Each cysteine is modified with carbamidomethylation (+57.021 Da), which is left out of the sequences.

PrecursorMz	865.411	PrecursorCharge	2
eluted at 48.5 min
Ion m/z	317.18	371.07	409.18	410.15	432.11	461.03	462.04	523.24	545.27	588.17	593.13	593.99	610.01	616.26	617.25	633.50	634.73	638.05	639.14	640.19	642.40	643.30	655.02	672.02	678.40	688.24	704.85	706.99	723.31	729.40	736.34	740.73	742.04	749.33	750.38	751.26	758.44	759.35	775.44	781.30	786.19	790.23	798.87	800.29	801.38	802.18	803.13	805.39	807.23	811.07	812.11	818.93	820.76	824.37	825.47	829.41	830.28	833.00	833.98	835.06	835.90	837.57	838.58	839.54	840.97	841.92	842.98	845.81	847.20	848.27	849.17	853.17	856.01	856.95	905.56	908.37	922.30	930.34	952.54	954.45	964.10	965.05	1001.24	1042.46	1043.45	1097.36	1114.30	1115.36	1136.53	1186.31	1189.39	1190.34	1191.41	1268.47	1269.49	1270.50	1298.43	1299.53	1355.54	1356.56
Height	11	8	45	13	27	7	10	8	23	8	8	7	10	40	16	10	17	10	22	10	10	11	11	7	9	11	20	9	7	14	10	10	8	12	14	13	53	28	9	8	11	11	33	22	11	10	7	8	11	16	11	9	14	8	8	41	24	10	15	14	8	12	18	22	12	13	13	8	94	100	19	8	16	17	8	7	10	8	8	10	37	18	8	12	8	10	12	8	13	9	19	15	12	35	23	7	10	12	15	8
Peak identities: {"y3": 317.18, "y4": 432.11, "y5": 545.27, "y6": 616.26, "y7": 729.40, "y8": 800.29, "y10": 1042.46, "y12": 1268.47, "y13": 1355.54, "y13(2+)": 678.40, "y14(2+)": 758.44, "b4": 462.04, "b6": 688.24, "b8": 930.34, "b9": 1001.24, "b10": 1114.30, "b12": 1298.43, "y15-H2O(2+)": 798.87, "b10-NH3": 1097.36, "y6+i": 617.25, "y8+i": 801.38, "y10+i": 1043.45, "b10+i": 1115.36, "y12+i": 1269.49, "y13+i": 1356.56}
Best hit: DVCSPENQALALDAAR (prob. 99%)
PTMs: only the fixed ones
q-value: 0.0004

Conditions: The sample was digested using trypsin. Spectra were acquired by CID fragmentation. Fragment masses are of low resolution, good to about 0.5 m/z.